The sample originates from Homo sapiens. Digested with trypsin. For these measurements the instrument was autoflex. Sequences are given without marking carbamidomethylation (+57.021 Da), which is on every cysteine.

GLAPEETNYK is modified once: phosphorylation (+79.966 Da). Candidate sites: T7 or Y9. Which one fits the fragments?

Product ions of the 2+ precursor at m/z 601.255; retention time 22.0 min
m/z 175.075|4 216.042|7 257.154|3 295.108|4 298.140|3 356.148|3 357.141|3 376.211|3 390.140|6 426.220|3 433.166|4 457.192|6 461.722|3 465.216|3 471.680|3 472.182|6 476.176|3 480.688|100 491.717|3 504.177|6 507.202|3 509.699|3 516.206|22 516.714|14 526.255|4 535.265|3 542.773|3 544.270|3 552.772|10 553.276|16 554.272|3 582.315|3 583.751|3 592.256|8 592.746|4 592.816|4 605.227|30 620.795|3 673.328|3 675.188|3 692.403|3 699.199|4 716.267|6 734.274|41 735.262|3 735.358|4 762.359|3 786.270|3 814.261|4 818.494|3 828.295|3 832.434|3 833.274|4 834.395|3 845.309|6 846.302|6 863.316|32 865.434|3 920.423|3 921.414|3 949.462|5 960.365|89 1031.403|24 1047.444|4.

The site that agrees with y2 at 390.140 and y3 at 504.177 is Y9 and not T7. Y9 is the modified position, so the peptide reads GLAPEETNY(ph)K.

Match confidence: 0.99
Fragment assignments:
390.14 → y2
504.18 → y3
605.23 → y4
734.27 → y5
863.32 → y6
960.37 → y7
480.69 → y7++
1031.40 → y8
516.21 → y8++
716.27 → y5-H2O
845.31 → y6-H2O
471.68 → y7-H2O++
507.20 → y8-H2O++
592.26 → parent-H2O++
592.75 → parent-NH3++
298.14 → APE internal
457.19 → PEET internal
814.26 → PEETNY(ph) internal
216.04 → imm(Y(ph))